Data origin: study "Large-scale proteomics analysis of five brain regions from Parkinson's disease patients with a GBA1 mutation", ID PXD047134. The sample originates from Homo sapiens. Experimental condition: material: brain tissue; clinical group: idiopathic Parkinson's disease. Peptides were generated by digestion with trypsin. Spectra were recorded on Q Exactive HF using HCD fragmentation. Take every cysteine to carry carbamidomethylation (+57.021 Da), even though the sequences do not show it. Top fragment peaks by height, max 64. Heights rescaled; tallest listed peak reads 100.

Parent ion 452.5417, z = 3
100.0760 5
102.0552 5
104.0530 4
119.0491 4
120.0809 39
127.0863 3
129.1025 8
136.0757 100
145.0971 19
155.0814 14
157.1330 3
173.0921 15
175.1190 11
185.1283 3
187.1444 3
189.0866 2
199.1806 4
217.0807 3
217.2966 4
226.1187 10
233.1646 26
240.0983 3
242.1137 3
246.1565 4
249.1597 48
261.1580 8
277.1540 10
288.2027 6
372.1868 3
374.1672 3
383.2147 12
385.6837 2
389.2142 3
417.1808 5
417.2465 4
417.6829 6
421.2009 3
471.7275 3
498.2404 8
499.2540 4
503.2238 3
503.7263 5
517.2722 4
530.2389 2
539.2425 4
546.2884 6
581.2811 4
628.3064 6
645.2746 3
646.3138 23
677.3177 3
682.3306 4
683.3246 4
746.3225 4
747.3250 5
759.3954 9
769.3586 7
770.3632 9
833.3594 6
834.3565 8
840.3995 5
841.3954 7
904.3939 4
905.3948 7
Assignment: CLAM[Oxidation]DVQAFER
Confidence: very weak
Neutral mass: 1354.603 Da
Fragment assignments:
imm. E 102.0552
imm. M 104.0530
imm. F 120.0809
y1+ 175.1190
y3++ 226.1187
b7+ 834.3565
b8+ 905.3948
Likely also present: YLATASTM[Oxidation]DHAR (3+, m/z 451.55): y2+ 246.1565, b2+ 277.1540, y3+ 383.2147, y4+ 498.2404, y5+ 645.2746, y6+ 746.3225, y7+ 833.3594, y8+ 904.3939